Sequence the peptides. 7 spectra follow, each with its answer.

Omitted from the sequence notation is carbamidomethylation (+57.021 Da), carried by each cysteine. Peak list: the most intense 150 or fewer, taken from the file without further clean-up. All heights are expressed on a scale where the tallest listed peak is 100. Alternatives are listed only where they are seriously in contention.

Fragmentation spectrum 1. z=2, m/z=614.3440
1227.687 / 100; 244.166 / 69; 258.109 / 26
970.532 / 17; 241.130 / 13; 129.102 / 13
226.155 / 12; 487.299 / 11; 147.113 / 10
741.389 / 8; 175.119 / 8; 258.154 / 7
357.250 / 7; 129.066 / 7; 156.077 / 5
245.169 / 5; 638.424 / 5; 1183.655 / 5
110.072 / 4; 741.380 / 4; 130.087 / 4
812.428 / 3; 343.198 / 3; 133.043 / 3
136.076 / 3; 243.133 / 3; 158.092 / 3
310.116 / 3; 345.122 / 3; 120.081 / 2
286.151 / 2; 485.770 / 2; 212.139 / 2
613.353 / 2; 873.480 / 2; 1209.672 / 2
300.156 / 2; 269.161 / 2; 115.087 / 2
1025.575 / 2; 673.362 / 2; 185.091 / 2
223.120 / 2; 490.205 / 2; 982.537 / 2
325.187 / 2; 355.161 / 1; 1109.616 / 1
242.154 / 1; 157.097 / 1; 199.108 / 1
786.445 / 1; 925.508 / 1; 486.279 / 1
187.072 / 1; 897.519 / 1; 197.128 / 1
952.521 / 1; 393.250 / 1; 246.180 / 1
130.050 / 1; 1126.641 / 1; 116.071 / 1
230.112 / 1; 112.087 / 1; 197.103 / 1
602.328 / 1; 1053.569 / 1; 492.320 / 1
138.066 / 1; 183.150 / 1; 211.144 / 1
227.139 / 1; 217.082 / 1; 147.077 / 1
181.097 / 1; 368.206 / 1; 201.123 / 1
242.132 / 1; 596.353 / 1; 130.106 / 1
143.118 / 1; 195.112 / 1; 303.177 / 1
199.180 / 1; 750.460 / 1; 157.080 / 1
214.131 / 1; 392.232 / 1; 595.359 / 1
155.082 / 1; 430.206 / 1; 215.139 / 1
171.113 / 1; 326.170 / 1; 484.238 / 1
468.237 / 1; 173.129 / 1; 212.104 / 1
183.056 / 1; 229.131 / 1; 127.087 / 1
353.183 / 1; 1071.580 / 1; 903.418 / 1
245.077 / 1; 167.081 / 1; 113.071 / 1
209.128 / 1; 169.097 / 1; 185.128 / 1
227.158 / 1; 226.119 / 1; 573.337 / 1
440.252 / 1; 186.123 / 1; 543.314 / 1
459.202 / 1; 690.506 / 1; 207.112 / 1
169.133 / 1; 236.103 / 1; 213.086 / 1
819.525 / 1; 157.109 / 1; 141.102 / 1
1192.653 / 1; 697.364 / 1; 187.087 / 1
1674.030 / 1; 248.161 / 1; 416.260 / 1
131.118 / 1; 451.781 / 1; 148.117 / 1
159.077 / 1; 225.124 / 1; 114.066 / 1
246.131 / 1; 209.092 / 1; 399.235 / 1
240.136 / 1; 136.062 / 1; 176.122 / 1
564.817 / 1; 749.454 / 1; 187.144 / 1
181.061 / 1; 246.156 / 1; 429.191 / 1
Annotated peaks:
112.087: Imm-R-NH3
157.109: y1-H2O+
158.092: y1-NH3+
175.119: y1+
176.122: y1+ 13C
229.131: y2-NH3+
241.130: b2-NH3+
242.132: b2-NH3+ 13C
246.156: y2+
258.109: int(ADA)
258.154: b2+
286.151: y3-NH3+
300.156: int(LAD)
303.177: y3+
399.235: y4-NH3+
416.260: y4+
484.238: int(PSLAD)
485.770: y10++
487.299: y5+
602.328: y6+
673.362: y7+
741.389: b7+
786.445: y8+
812.428: b8+
873.480: y9+
897.519: a9+
925.508: b9+
952.521: y10-H2O+
970.532: y10+
982.537: b10+
1025.575: a11+
1053.569: b11+
1109.616: y11-NH3+
1126.641: y11+
1227.687: parent+
Likeliest peptide: TRPSLADALGAR
Match confidence: 99%
Other contenders: none
PTMs: none | Monoisotopic mass: 1226.6731 Da | Precursor mass error: +0.3 ppm | Share of listed intensity explained: 48% | Observed mass: 1226.673 Da

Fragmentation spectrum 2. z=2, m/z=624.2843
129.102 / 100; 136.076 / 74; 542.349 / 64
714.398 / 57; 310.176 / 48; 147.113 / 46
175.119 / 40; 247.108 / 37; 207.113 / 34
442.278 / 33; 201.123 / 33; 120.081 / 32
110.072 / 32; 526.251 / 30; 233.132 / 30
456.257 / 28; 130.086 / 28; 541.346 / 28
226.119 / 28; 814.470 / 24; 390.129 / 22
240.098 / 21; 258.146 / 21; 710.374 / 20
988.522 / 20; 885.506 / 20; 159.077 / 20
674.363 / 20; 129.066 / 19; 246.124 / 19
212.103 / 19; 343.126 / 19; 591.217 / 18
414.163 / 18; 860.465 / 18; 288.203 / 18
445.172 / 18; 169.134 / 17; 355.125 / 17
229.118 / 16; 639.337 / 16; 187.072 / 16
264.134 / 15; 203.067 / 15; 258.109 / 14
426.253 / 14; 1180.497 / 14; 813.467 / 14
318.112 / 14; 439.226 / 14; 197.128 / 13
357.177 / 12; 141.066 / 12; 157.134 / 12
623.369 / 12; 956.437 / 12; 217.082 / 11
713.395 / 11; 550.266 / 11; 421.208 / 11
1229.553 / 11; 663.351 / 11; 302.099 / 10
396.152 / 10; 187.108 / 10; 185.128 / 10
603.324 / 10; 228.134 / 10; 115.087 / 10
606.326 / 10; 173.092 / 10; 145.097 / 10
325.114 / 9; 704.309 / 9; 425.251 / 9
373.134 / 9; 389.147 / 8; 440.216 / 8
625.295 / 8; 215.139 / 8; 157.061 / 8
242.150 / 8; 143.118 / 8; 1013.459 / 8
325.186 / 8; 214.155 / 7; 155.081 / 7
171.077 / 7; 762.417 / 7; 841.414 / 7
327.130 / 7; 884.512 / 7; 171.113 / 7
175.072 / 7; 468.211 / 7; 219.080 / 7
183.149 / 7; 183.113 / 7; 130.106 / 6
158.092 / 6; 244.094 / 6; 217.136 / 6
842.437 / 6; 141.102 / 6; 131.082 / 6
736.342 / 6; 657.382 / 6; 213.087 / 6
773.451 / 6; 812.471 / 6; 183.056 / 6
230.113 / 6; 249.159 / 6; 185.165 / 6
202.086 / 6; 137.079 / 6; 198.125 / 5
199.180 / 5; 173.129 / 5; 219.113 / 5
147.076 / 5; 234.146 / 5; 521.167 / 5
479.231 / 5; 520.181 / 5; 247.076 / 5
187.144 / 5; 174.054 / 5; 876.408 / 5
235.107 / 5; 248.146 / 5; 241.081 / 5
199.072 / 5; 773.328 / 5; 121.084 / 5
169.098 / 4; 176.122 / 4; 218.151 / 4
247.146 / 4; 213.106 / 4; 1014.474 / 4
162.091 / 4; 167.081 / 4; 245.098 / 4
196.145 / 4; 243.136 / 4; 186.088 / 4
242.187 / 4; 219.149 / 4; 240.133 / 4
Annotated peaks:
129.102: y1-H2O+
130.086: y1-NH3+
130.106: y1-H2O+ 13C
136.076: Imm-Y
137.079: Imm-Y 13C
147.113: y1+
264.134: a2+
310.176: y2+
318.112: int(DMA)
389.147: b3-H2O+
390.129: b3-NH3+
421.208: y7++
520.181: b4-H2O+
521.167: b4-NH3+
526.251: y4+
591.217: b5-H2O+
639.337: y5+
704.309: b6-H2O+
710.374: y6+
841.414: y7+
956.437: y8+
Likeliest peptide: QYDMAISEYK
Match confidence: 99%
Other contenders: none
PTMs: none | Monoisotopic mass: 1246.5540 Da | Precursor mass error: +0.0 ppm | Share of listed intensity explained: 24% | Observed mass: 1246.554 Da

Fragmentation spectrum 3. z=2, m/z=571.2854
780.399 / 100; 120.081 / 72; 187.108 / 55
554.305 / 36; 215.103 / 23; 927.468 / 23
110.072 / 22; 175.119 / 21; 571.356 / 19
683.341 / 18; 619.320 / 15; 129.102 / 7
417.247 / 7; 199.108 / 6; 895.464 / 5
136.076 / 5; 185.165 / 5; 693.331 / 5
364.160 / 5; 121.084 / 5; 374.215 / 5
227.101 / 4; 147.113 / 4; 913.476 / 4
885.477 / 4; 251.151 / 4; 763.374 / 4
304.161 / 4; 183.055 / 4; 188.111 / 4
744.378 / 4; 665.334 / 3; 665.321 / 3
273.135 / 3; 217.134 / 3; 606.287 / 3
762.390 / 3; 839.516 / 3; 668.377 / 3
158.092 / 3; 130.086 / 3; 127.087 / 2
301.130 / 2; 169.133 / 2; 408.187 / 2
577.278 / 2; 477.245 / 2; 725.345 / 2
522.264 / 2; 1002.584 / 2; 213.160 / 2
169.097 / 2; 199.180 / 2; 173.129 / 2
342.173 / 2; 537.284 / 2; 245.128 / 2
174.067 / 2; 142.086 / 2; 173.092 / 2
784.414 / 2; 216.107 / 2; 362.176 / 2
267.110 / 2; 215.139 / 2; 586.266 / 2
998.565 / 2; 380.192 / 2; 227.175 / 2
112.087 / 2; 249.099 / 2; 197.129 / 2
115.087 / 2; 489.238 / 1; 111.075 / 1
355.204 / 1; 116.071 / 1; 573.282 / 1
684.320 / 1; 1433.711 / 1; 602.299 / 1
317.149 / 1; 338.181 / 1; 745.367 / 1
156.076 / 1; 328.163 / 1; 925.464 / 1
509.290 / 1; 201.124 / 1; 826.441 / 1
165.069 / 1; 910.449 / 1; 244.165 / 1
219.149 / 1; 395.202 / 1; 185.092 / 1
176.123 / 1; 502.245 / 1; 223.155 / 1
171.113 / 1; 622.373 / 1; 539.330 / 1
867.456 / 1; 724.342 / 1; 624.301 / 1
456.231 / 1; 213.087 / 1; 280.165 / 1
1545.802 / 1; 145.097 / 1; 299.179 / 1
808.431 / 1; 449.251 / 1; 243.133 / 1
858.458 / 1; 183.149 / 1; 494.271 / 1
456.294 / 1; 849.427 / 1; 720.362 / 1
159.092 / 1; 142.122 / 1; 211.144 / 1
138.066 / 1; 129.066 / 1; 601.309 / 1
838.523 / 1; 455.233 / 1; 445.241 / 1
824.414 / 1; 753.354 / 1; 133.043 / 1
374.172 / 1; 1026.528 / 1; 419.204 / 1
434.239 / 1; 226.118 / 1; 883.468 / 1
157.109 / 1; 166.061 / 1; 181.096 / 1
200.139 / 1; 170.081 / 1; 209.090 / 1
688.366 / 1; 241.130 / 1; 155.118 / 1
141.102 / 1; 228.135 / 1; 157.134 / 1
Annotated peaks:
110.072: Imm-H
111.075: Imm-H 13C
112.087: Imm-R-NH3
120.081: Imm-F
121.084: Imm-F 13C
157.109: y1-H2O+
158.092: y1-NH3+
175.119: y1+
176.123: y1+ 13C
187.108: a2+
188.111: a2+ 13C
199.108: int(PE-CO)
209.090: int(PE-H2O)
215.103: b2+
215.139: int(LE-CO)
216.107: b2+ 13C
217.134: int(FP-CO)
223.155: int(HL-CO)
227.101: int(PE)
243.133: int(LE)
245.128: int(FP)
249.099: int(EH-H2O)
251.151: int(HL)
267.110: int(EH)
304.161: y2+
342.173: y5++
364.160: int(PEH)
374.172: int(FPE)
380.192: int(EHL)
417.247: y3+
455.233: y7-H2O++
477.245: int(PEHL)
554.305: y4+
606.287: int(PEHLE)
665.334: y5-H2O+
683.341: y5+
762.390: y6-H2O+
763.374: y6-NH3+
780.399: y6+
910.449: y7-NH3+
927.468: y7+
1026.528: y8+
Likeliest peptide: DVFPEHLER
Match confidence: 99%
Other contenders: none
PTMs: none | Monoisotopic mass: 1140.5564 Da | Precursor mass error: -0.1 ppm | Share of listed intensity explained: 68% | Observed mass: 1140.556 Da

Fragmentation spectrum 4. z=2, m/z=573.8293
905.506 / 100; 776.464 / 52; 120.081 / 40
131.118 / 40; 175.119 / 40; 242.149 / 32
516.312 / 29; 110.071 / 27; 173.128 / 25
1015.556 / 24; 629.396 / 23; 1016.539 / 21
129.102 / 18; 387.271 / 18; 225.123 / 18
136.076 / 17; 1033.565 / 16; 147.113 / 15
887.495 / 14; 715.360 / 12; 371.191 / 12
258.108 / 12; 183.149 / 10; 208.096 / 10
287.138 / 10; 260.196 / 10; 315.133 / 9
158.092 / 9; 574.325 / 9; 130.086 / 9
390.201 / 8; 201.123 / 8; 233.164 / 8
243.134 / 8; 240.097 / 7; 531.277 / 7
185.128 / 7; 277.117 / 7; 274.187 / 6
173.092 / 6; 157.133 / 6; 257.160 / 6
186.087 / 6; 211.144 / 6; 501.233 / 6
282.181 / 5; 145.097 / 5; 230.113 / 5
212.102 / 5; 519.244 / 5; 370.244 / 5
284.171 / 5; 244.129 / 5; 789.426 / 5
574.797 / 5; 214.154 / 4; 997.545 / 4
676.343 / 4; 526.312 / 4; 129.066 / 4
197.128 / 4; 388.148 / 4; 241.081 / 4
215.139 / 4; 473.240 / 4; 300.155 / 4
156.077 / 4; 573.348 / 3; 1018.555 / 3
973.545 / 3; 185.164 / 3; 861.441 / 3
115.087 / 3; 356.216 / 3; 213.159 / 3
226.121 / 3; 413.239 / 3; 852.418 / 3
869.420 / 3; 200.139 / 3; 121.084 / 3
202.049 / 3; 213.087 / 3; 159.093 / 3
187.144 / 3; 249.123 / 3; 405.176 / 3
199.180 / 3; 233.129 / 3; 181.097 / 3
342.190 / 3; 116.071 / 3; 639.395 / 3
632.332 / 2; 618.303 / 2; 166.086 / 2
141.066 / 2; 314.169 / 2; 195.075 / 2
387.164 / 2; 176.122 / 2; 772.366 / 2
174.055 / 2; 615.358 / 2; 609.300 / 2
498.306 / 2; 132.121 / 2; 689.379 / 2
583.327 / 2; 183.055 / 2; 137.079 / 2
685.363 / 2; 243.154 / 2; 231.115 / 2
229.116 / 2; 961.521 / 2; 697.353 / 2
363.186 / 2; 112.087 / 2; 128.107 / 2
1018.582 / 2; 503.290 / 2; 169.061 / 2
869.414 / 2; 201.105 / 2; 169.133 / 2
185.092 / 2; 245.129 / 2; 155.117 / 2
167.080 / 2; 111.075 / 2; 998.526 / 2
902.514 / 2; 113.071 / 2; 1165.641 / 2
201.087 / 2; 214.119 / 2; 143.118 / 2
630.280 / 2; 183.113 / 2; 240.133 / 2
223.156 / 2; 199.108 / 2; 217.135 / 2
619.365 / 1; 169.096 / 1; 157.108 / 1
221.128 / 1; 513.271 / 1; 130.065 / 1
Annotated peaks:
112.087: Imm-R-NH3
120.081: Imm-F
121.084: Imm-F 13C
157.108: y1-H2O+
158.092: y1-NH3+
175.119: y1+
176.122: y1+ 13C
185.164: int(LV-CO)
213.159: int(LV)
214.154: a2+
215.139: int(IE-CO)
225.123: b2-NH3+
230.113: int(QE-CO)
231.115: int(QE-CO) 13C
240.097: int(QE-H2O)
242.149: b2+
243.134: int(IE)
243.154: b2+ 13C
249.123: int(EF-CO)
257.160: y2-NH3+
258.108: int(QE)
274.187: y2+
277.117: int(EF)
356.216: int(IEL)
370.244: y3-NH3+
371.191: b3+
387.164: int(QEF-H2O)
387.271: y3+
390.201: int(EFI)
405.176: int(QEF)
498.306: y4-H2O+
501.233: b4-NH3+
516.312: y4+
519.244: int(EFIE)
629.396: y5+
776.464: y6+
887.495: y7-H2O+
905.506: y7+
1015.556: y8-H2O+
1016.539: y8-NH3+
1033.565: y8+
Likeliest peptide: IQEFIELVR
Match confidence: 99%
Other contenders: none
PTMs: none | Monoisotopic mass: 1145.6445 Da | Precursor mass error: -0.4 ppm | Share of listed intensity explained: 53% | Observed mass: 1145.644 Da

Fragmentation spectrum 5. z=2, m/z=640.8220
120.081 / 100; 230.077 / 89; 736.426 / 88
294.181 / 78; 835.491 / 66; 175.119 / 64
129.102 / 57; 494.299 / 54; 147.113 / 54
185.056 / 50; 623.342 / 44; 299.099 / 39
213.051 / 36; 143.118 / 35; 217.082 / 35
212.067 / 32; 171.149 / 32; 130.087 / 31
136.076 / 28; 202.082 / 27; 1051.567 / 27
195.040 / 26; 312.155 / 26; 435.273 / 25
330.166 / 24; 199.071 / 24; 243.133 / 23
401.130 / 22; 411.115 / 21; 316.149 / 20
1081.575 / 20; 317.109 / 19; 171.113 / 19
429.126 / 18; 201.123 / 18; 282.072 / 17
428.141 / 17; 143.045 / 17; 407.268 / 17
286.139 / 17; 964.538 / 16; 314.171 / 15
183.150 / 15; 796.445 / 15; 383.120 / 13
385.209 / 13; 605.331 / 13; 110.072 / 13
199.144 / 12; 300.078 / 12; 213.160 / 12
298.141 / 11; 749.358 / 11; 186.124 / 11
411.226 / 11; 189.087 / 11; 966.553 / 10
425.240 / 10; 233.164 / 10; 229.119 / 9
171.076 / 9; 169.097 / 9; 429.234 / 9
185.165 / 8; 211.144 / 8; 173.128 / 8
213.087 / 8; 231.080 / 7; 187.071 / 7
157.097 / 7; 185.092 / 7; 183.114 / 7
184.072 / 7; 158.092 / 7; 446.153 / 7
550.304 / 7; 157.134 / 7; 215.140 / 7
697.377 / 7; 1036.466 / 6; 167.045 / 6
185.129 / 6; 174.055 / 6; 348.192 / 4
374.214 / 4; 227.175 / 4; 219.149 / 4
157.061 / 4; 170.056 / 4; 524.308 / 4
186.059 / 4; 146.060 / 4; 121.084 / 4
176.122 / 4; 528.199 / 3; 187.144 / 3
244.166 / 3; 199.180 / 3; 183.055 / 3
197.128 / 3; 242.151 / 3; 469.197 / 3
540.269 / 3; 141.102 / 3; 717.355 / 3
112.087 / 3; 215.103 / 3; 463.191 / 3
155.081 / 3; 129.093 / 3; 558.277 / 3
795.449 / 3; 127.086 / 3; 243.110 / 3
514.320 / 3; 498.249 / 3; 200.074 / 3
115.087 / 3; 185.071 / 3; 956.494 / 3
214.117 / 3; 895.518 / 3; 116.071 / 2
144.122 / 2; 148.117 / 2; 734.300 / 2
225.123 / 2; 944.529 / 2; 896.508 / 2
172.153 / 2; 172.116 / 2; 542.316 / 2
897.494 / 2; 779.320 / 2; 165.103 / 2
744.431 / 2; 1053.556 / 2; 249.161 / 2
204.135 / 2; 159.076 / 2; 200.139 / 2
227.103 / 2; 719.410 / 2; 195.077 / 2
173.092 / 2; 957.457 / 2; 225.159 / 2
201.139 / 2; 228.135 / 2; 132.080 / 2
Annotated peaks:
120.081: Imm-F
121.084: Imm-F 13C
129.102: y1-H2O+
130.087: y1-NH3+
147.113: y1+
148.117: y1+ 13C
173.128: int(SL-CO)
183.114: int(SL-H2O)
185.165: int(VL-CO)
189.087: int(SE-CO)
199.071: int(SE-H2O)
200.074: int(SE-H2O) 13C
201.123: int(SL)
202.082: a2+
212.067: b2-H2O+
213.051: b2-NH3+
213.160: int(VL)
215.140: int(LE-CO)
217.082: int(SE)
225.123: int(LE-H2O)
229.119: int(EV)
230.077: b2+
231.080: b2+ 13C
243.133: int(LE)
294.181: y2+
298.141: int(SEV-H2O)
299.099: b3-H2O+
312.155: int(LES-H2O)
316.149: int(SEV)
317.109: b3+
330.166: int(LES)
348.192: int(SLF)
407.268: y3+
428.141: b4-H2O+
429.126: b4-NH3+
429.234: int(SEVL)
446.153: b4+
494.299: y4+
528.199: b5-NH3+
605.331: y5-H2O+
623.342: y5+
736.426: y6+
835.491: y7+
964.538: y8+
1051.567: y9+
Likeliest peptide: DNSEVLESLFK
Match confidence: 99%
Other contenders: none
PTMs: none | Monoisotopic mass: 1279.6296 Da | Precursor mass error: -0.1 ppm | Share of listed intensity explained: 59% | Observed mass: 1279.629 Da

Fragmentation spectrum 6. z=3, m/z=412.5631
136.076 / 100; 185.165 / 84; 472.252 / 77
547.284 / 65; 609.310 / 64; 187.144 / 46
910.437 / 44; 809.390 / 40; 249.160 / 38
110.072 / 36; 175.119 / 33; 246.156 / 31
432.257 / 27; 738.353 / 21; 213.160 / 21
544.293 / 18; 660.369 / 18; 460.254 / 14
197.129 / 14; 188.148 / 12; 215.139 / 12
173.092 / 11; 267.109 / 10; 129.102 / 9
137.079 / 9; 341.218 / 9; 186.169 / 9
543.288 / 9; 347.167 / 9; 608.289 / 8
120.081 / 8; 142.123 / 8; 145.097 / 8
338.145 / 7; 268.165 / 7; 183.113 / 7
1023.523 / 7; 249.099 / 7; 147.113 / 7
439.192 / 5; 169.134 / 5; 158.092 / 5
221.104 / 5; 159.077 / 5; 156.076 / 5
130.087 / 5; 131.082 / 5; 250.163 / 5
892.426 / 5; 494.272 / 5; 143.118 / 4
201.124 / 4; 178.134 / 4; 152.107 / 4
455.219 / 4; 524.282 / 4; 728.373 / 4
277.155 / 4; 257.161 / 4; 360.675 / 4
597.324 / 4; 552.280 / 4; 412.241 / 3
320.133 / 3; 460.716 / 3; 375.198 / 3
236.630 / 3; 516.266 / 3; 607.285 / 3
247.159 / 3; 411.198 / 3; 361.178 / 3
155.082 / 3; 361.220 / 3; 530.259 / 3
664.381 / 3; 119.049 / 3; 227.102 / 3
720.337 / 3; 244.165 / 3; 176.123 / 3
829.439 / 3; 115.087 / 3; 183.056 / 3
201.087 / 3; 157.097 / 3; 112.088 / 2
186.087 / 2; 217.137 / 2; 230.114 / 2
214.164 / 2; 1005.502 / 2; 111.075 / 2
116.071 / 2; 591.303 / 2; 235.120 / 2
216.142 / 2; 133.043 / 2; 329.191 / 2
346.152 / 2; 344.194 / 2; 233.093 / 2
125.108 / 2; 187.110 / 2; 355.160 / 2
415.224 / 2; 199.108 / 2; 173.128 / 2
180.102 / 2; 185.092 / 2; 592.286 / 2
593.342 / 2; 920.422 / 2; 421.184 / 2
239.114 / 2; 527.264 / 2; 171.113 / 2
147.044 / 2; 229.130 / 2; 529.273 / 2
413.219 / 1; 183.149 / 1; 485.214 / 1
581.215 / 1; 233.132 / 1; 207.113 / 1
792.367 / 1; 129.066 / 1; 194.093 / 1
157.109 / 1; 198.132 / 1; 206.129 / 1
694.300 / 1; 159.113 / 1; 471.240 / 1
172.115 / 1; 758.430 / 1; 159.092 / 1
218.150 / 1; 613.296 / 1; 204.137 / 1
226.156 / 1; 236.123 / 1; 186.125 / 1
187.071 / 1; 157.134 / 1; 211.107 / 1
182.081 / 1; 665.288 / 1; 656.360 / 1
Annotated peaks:
110.072: Imm-H
111.075: Imm-H 13C
112.088: Imm-R-NH3
145.097: int(TA-CO)
155.082: int(TA-H2O)
157.109: y1-H2O+
158.092: y1-NH3+
173.092: int(TA)
175.119: y1+
176.123: y1+ 13C
185.165: a2+
186.169: a2+ 13C
187.144: int(LT-CO)
188.148: int(LT-CO) 13C
197.129: int(LT-H2O)
198.132: int(LT-H2O) 13C
199.108: int(PE-CO)
201.087: int(AE)
213.160: b2+
214.164: b2+ 13C
215.139: int(LT)
216.142: int(LT) 13C
227.102: int(PE)
229.130: y2-NH3+
235.120: int(HP)
236.630: y4++
239.114: int(EH-CO)
246.156: y2+
247.159: y2+ 13C
249.099: int(EH-H2O)
267.109: int(EH)
320.133: int(AEH-H2O)
338.145: int(AEH)
360.675: y6-H2O++
361.178: y6-H2O++ 13C
375.198: y3+
439.192: int(TAEH)
472.252: y4+
591.303: y5-H2O+
592.286: y5-NH3+
609.310: y5+
720.337: y6-H2O+
738.353: y6+
792.367: y7-NH3+
809.390: y7+
892.426: y8-H2O+
910.437: y8+
1023.523: y9+
Likeliest peptide: LVLTAEHPEAR
Match confidence: 99%
Other contenders: none
PTMs: none | Monoisotopic mass: 1234.6670 Da | Precursor mass error: +0.4 ppm | Share of listed intensity explained: 54% | Observed mass: 1234.667 Da

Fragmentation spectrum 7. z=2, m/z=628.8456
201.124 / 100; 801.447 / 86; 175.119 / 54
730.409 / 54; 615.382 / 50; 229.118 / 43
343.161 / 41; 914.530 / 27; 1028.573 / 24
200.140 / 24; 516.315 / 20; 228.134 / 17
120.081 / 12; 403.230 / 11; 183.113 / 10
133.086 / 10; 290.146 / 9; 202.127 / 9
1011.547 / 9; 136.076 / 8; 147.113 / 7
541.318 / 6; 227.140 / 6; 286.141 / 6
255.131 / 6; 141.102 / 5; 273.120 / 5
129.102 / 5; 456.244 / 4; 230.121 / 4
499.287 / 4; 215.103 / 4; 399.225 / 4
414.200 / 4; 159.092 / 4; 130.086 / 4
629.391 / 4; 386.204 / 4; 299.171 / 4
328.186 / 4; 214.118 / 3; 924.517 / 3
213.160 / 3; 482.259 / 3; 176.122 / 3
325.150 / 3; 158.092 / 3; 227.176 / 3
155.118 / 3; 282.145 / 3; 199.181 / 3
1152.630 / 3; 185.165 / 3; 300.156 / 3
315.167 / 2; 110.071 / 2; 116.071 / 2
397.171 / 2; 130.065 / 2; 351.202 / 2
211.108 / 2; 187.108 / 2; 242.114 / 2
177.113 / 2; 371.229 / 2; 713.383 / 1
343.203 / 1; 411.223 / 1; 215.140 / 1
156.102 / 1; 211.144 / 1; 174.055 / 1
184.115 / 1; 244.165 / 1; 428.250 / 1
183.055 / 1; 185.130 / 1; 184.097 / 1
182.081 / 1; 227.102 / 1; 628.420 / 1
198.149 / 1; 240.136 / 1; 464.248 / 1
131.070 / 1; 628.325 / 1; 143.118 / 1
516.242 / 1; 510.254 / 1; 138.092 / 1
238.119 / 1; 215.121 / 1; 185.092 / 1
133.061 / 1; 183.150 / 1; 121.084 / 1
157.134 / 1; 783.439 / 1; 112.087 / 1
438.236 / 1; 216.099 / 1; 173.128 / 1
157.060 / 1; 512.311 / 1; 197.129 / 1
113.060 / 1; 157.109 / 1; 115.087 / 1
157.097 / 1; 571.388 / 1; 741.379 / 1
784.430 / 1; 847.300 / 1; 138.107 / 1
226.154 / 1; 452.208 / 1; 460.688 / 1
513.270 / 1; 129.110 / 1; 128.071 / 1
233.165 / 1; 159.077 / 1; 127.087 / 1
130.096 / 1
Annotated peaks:
112.087: Imm-R-NH3
157.109: y1-H2O+
157.134: int(LA-CO)
158.092: y1-NH3+
175.119: y1+
176.122: y1+ 13C
185.130: int(LA)
185.165: int(VL-CO)
187.108: int(DV-CO)
199.181: int(LL-CO)
200.140: int(LN-CO)
201.124: a2+
202.127: a2+ 13C
211.108: b2-H2O+
213.160: int(VL)
215.103: int(DV)
227.176: int(LL)
228.134: int(LN)
229.118: b2+
230.121: b2+ 13C
273.120: y2-NH3+
286.141: int(ADV)
290.146: y2+
299.171: int(NLA)
300.156: int(LAD)
315.167: a3+
325.150: b3-H2O+
328.186: int(DVL)
343.161: b3+
386.204: y3-NH3+
399.225: int(LADV)
403.230: y3+
414.200: int(NLAD)
428.250: a4+
438.236: b4-H2O+
456.244: b4+
499.287: y4-NH3+
510.254: b5-NH3+
516.315: y4+
615.382: y5+
713.383: y6-NH3+
730.409: y6+
741.379: b7+
783.439: y7-H2O+
801.447: y7+
914.530: y8+
1011.547: y9-NH3+
1028.573: y9+
Likeliest peptide: DLNLADVLLDR
Match confidence: 99%
Other contenders: none
PTMs: none | Monoisotopic mass: 1255.6772 Da | Precursor mass error: -0.5 ppm | Share of listed intensity explained: 80% | Observed mass: 1255.677 Da

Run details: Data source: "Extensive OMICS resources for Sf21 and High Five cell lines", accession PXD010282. The study covers Spodoptera frugiperda and Trichoplusia ni. Proteolysis: trypsin. Note that fragments of known charge are reported as if singly charged.